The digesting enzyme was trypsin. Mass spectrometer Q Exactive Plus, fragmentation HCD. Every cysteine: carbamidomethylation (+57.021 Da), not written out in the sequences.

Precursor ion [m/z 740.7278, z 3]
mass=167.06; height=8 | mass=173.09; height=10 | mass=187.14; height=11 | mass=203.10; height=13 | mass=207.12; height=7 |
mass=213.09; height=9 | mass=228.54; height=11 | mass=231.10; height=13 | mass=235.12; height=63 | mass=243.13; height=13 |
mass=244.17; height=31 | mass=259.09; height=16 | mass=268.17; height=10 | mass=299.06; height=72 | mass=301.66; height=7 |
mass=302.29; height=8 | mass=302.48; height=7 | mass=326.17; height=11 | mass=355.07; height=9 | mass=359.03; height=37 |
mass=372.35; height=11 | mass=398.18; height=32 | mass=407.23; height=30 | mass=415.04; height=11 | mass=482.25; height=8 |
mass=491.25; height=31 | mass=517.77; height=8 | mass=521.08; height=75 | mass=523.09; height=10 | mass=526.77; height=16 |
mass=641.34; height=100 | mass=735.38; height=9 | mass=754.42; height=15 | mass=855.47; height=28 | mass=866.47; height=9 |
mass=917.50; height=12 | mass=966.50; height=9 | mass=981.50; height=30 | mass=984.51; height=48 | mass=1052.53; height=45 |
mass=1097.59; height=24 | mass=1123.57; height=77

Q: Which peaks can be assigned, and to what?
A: 244.17: y2 +PK; 407.23: y3 +Y; 641.34: y5 +PH; 754.42: y6 +L; 855.47: y7 +T; 984.51: y8 +E; 1097.59: y9 +I; 173.09: b2 +AT; 866.47: b9; 981.50: b10 +D; 491.25: b10++; 1052.53: b11 +A; 526.77: b11++; 1123.57: b12 +A; 966.50: y8-H2O; 268.17: b3-H2O; 735.38: b8-H2O; 482.25: b10-H2O++; 517.77: b11-H2O++; 203.10: int. ET-CO; 207.12: int. PH-CO; 213.09: int. ET-H2O; 231.10: int. ET; 235.12: int. PH; 243.13: int. IE; 398.18: int. PHY

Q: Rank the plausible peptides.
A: ATIASHATLDAAIETLPHYPK [99%]